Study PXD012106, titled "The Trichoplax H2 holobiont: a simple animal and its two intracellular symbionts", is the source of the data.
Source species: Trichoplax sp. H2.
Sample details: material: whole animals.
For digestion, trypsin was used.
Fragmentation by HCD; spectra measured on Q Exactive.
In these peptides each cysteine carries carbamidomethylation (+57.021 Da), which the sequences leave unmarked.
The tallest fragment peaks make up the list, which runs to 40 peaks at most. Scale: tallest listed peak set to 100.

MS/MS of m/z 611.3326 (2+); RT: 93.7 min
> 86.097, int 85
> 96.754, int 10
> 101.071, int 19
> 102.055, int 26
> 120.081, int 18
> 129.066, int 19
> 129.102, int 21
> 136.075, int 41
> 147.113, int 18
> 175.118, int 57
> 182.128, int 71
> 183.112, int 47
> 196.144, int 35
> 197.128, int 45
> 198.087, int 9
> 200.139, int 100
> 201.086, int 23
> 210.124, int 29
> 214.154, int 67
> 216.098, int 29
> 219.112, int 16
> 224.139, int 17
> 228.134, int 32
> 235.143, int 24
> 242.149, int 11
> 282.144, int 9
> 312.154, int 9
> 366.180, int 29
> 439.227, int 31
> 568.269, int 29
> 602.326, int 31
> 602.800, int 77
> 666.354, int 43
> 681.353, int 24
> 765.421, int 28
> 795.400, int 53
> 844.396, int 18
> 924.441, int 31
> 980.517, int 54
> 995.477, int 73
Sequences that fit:
* QISQVYQTVR 90%
Modifications: none | Elemental formula: C53H88N16O17 | Error: -0.6 ppm | Explained intensity: 35% | Backbone bonds with an ion: 4 of 9 | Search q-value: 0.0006 | From protein: eIF3a PCI domain-containing protein (TRIADDRAFT_50583, B3S2S1) | Neutral mass: 1220.651 Da | Stretches of unproven order: Q1-I2, S3-Q4, Y6-V9
Ion assignments: 86.097 (immonium L/I) | 101.071 (a1+) | 136.075 (immonium Y) | 175.118 (y1+) | 214.154 (a2+) | 224.139 (b2-H2O+) | 242.149 (b2+) | 312.154 (b3-NH3+) | 439.227 (b4-H2O+) | 602.326 (prec-H2O++) | 666.354 (y5+) | 765.421 (y6+) | 980.517 (y8+)
Another precursor seems to contribute: QVAENLETYR [z=2] - 228.134 (b2+) | 568.269 (y4+) | 681.353 (y5+) | 795.400 (y6+) | 924.441 (y7+) | 995.477 (y8+)